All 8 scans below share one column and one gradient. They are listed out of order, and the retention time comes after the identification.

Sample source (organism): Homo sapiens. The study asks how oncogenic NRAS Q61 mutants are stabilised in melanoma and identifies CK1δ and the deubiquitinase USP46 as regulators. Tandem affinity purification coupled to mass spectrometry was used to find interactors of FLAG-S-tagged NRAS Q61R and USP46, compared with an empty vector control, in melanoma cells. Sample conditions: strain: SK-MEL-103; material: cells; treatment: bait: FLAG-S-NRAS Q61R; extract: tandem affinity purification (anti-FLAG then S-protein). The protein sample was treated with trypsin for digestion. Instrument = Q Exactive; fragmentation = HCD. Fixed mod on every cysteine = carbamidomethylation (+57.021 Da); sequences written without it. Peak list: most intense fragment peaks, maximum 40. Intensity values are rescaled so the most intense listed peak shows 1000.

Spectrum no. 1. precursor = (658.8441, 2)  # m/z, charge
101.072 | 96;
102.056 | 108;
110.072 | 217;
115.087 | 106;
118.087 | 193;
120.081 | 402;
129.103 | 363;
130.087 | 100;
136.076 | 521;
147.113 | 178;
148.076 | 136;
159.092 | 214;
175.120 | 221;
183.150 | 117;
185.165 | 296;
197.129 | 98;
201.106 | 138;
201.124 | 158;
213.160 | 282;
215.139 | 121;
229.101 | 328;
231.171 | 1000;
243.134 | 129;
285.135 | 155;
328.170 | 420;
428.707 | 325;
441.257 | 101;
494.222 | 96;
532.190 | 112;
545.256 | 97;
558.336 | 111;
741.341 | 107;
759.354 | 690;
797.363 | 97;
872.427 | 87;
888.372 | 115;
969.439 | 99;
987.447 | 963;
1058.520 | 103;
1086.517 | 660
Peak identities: 118.087 [y1 +V], 231.171 [y2 +L], 558.336 [y5 +PMV], 545.256 [b5], 759.354 [b7 +DV], 428.707 [b8(2+) +P], 987.447 [b9 +M], 494.222 [b9(2+)], 1086.517 [b10 +V], 213.160 [y2-H2O], 741.341 [b7-H2O], 969.439 [b9-H2O], 1058.520 [a10], 197.129 [int VP], 201.106 [int PM-CO], 229.101 [int PM], 328.170 [int VPM], 441.257 [int PMVL]
Leading candidate: VKDSDDVPMVLV, probability 0.99
Eluted at 59.3 min

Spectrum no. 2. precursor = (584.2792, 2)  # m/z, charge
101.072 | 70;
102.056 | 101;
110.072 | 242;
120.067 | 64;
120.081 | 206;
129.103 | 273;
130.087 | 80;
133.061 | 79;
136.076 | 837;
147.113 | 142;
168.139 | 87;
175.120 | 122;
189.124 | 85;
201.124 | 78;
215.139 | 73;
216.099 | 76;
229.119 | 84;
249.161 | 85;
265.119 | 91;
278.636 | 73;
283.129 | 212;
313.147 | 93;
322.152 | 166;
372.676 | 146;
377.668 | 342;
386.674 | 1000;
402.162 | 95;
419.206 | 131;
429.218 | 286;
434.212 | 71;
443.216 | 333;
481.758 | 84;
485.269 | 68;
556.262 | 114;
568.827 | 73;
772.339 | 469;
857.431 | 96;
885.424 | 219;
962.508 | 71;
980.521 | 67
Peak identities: 120.067 [y1 +T], 283.129 [y2 +Y], 419.206 [b3 +RFD], 556.262 [b4 +H], 278.636 [b4(2+)], 322.152 [b5(2+) +S], 772.339 [b6 +E], 386.674 [b6(2+)], 885.424 [b7 +I], 443.216 [b7(2+)], 102.056 [y1-H2O], 265.119 [y2-H2O], 313.147 [b5-H2O(2+)], 377.668 [b6-H2O(2+)], 434.212 [b7-H2O(2+)], 857.431 [a7], 110.072 [Imm-H], 120.081 [Imm-F], 136.076 [Imm-Y]
Leading candidate: RFDHSEIYT, probability 0.99
Eluted at 34.3 min

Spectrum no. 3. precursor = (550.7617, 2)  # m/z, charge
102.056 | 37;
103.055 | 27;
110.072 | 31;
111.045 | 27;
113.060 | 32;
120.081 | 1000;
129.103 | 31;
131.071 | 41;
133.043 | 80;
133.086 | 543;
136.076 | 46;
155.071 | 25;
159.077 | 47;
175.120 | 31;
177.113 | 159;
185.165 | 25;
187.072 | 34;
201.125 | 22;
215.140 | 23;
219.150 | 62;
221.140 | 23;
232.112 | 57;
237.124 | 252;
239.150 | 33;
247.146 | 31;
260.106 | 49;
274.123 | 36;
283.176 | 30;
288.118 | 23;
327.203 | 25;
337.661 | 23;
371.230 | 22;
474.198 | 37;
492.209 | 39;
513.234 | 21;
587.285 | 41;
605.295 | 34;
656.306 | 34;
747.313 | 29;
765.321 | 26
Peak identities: 237.124 [y2 +FA], 159.077 [b2 +TG], 288.118 [b3 +E], 492.209 [b5 +GF], 605.295 [b6 +L], 765.321 [b7 +C], 474.198 [b5-H2O], 587.285 [b6-H2O], 747.313 [b7-H2O], 187.072 [int GE], 219.150 [int VF-CO], 232.112 [int CV-CO], 247.146 [int VF], 260.106 [int CV], 274.123 [int LC], 102.056 [Imm-E], 120.081 [Imm-F], 133.043 [Imm-C(cam)]
Leading candidate: TGEGFLCVFA, probability 0.99
Eluted at 79.2 min

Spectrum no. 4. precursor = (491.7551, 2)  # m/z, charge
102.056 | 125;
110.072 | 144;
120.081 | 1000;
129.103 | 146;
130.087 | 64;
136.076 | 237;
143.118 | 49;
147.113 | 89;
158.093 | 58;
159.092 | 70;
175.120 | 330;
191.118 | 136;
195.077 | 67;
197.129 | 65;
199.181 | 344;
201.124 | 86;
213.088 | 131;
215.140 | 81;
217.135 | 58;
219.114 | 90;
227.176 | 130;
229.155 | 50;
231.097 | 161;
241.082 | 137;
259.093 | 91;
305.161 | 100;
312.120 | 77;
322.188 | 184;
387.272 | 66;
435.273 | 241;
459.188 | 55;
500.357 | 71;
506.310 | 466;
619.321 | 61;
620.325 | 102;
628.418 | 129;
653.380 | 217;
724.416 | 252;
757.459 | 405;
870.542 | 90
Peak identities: 175.120 [y1 +R], 322.188 [y2 +F], 435.273 [y3 +I], 506.310 [y4 +A], 653.380 [y5 +F], 724.416 [y6 +A], 259.093 [b2 +EE], 158.093 [y1-NH3], 305.161 [y2-NH3], 241.082 [b2-H2O], 312.120 [b3-H2O], 459.188 [b4-H2O], 102.056 [a1], 231.097 [a2], 191.118 [int AF-CO], 219.114 [int AF], 120.081 [Imm-F]
Leading candidate: EEAFAIFR, probability 0.99
Eluted at 60.1 min

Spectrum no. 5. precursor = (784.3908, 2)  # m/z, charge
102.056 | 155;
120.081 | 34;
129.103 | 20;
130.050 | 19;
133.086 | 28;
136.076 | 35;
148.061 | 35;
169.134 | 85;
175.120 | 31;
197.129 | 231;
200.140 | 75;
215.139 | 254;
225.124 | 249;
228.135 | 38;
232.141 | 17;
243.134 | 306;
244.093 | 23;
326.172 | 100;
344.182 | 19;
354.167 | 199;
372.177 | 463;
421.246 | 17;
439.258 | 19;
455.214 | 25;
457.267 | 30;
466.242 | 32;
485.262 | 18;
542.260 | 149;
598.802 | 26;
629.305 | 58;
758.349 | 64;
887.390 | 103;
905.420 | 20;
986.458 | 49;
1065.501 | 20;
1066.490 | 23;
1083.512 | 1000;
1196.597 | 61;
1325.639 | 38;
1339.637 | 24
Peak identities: 175.120 [y1 +R], 232.141 [y2 +G], 466.242 [y4 +SF], 629.305 [y5 +Y], 758.349 [y6 +E], 887.390 [y7 +E], 986.458 [y8 +V], 1083.512 [y9 +P], 542.260 [y9(2+)], 1196.597 [y10 +I], 598.802 [y10(2+)], 1325.639 [y11 +E], 243.134 [b2 +EL], 372.177 [b3 +E], 485.262 [b4 +I], 1065.501 [y9-H2O], 1066.490 [y9-NH3], 225.124 [b2-H2O], 354.167 [b3-H2O], 102.056 [a1], 215.139 [a2], 344.182 [a3], 457.267 [a4], 169.134 [int PV-CO], 197.129 [int PV], 326.172 [int PVE], 439.258 [int EIPV], 455.214 [int PVEE], 120.081 [Imm-F], 136.076 [Imm-Y]
Leading candidate: ELEIPVEEYSFGR, probability 0.99
Eluted at 68.7 min

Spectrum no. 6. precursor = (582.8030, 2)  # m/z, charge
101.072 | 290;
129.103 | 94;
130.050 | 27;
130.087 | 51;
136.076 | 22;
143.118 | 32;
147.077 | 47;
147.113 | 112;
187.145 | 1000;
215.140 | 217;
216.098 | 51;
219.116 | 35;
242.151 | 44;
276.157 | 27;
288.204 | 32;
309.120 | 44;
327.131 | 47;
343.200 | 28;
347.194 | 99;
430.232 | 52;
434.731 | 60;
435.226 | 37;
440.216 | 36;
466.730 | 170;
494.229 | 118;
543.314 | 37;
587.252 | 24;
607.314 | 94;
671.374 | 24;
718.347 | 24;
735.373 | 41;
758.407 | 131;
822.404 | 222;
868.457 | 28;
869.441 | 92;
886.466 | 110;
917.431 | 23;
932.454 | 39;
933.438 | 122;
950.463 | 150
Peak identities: 147.113 [y1 +K], 276.157 [y2 +E], 347.194 [y3 +A], 494.229 [y4 +M[Oxidation]], 607.314 [y5 +L], 735.373 [y6 +Q], 822.404 [y7 +S], 950.463 [y8 +Q], 215.140 [b2 +TL], 343.200 [b3 +Q], 430.232 [b4 +S], 671.374 [b6 +QL], 129.103 [y1-H2O], 130.087 [y1-NH3], 543.314 [y5-CH4SO], 718.347 [y6-NH3], 758.407 [y7-CH4SO], 886.466 [y8-CH4SO], 932.454 [y8-H2O], 933.438 [y8-NH3], 466.730 [y8-H2O(2+)], 187.145 [a2], 216.098 [int QS], 242.151 [int LQ], 101.072 [Imm-Q]
Leading candidate: TLQSQLM[Oxidation]AEK, probability 0.99
Eluted at 34.9 min

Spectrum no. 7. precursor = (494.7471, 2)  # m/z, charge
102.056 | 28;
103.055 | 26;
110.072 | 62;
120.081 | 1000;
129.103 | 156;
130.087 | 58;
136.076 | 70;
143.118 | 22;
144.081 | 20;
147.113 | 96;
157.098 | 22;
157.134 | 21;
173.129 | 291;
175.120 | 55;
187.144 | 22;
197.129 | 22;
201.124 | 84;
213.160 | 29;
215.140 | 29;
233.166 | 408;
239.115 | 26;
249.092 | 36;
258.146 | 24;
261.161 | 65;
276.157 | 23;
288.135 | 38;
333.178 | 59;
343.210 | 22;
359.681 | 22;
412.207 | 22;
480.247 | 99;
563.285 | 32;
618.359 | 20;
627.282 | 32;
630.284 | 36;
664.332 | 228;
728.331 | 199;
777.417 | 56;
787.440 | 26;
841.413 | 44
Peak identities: 147.113 [y1 +K], 276.157 [y2 +E], 333.178 [y3 +G], 480.247 [y4 +F], 627.282 [y5 +M[Oxidation]], 728.331 [y6 +T], 841.413 [y7 +L], 261.161 [b2 +FL], 129.103 [y1-H2O], 130.087 [y1-NH3], 258.146 [y2-H2O], 563.285 [y5-CH4SO], 664.332 [y6-CH4SO], 777.417 [y7-CH4SO], 412.207 [y7-H2O(2+)], 233.166 [a2], 187.144 [int LT-CO], 197.129 [int LT-H2O], 215.140 [int LT], 249.092 [int TM[Oxidation]], 102.056 [Imm-E], 120.081 [Imm-F]
Leading candidate: FLTM[Oxidation]FGEK, probability 0.99
Eluted at 44.4 min

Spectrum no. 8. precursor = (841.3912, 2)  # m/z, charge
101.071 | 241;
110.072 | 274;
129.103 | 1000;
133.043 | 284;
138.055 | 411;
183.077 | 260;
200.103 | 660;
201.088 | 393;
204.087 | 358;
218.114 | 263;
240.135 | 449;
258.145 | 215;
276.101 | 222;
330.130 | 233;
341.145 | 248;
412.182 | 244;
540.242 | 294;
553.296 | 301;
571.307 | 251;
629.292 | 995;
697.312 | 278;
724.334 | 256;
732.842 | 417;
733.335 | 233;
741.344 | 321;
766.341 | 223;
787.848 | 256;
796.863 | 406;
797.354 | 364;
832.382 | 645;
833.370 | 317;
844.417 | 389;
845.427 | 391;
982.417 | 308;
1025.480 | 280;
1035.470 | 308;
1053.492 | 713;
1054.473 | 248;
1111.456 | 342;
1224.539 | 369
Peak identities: 218.114 [y2 +QA], 629.292 [y6], 766.341 [y7 +H], 982.417 [y9 +SE], 1111.456 [y10 +E], 1224.539 [y11 +L], 741.344 [y13(2+) +EK], 201.088 [b2 +EA], 330.130 [b3 +E], 571.307 [b5 +KL], 1053.492 [b9], 697.312 [b12(2+) +PDQ], 732.842 [b13(2+) +A], 796.863 [b14(2+) +Q], 200.103 [y2-H2O], 183.077 [b2-H2O], 553.296 [b5-H2O], 1035.470 [b9-H2O], 724.334 [b13-NH3(2+)], 787.848 [b14-H2O(2+)], 832.382 [precursor-H2O(2+)], 240.135 [int EK-H2O], 258.145 [int EK], 341.145 [int PDQ], 412.182 [int PDQA], 540.242 [int PDQAQ], 101.071 [Imm-Q], 110.072 [Imm-H]
Leading candidate: EAEKLESEHPDQAQA, probability 0.99
Eluted at 26.5 min